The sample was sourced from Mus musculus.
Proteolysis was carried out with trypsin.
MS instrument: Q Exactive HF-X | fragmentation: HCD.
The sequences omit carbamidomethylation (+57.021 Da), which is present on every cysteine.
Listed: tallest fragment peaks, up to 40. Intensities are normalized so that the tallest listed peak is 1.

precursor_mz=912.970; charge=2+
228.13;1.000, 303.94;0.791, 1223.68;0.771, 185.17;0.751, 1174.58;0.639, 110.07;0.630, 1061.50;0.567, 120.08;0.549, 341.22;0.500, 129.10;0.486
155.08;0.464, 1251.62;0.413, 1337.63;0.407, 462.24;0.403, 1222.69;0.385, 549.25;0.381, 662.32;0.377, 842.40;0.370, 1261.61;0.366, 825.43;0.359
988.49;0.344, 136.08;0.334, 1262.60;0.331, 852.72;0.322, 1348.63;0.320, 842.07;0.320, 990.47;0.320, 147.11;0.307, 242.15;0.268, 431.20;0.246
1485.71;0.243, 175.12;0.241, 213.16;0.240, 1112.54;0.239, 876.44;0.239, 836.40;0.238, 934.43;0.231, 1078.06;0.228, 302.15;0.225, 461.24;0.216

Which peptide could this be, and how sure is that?
LNLFYLANDVIQNCK
Confidence in the match: 0.99

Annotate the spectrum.
228.13: b2+ | 1174.58: y10+ | 1061.50: y9+ | 120.08: immonium F | 341.22: b3+ | 129.10: y1-H2O+ | 1337.63: y11+ | 462.24: internal-YLAN | 549.25: y4+ | 662.32: y5+ | 136.08: immonium Y | 990.47: y8+ | 147.11: y1+